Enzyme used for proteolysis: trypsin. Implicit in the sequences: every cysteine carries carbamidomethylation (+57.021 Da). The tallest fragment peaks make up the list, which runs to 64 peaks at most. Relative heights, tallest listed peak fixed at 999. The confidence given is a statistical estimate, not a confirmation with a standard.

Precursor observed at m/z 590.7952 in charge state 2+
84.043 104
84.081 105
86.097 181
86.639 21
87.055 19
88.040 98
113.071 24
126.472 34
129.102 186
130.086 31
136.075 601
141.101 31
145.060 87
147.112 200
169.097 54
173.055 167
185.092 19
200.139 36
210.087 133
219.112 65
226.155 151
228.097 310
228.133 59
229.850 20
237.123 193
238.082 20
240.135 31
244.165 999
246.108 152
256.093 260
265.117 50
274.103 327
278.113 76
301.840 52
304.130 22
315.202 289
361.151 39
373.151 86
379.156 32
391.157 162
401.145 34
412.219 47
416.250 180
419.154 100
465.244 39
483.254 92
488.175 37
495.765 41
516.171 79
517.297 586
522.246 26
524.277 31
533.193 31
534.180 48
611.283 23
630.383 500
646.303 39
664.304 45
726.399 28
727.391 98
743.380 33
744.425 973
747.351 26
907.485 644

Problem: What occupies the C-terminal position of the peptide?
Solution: Lysine, symbol K.

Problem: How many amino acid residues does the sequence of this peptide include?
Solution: Residues: 11.

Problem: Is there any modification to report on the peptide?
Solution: None to report.

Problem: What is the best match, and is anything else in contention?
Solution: DGTYNLTTAPK
Certainty: 0.99
Other possibilities: none

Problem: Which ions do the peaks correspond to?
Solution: 84.081 = imm. K-NH3 | 86.097 = imm. L/I | 87.055 = imm. N | 88.040 = a1 | 129.102 = y1-H2O | 130.086 = y1-NH3 | 136.075 = imm. Y | 141.101 = internal AP-CO | 145.060 = a2 | 147.112 = y1 | 169.097 = internal AP | 173.055 = b2 | 200.139 = internal NL-CO | 226.155 = y2-H2O | 228.133 = internal NL | 237.123 = internal TY-CO | 244.165 = y2 | 246.108 = a3 | 256.093 = b3-H2O | 265.117 = internal TY | 274.103 = b3 | 278.113 = internal YN | 315.202 = y3 | 416.250 = y4 | 419.154 = b4-H2O | 495.765 = y9-H2O++ | 517.297 = y5 | 524.277 = y10-H2O++ | 533.193 = b5-H2O | 534.180 = b5-NH3 | 630.383 = y6 | 727.391 = y7-NH3 | 744.425 = y7 | 907.485 = y8

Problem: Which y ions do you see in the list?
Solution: y1, y2, y3, y4, y5, y6, y7 and y8.

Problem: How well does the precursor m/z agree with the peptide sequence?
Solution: By calculation the m/z is 590.7959, which means an error of -1.1 ppm.

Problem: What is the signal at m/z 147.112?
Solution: m/z 147.112, ion y1, the last residue (K), charge 1+.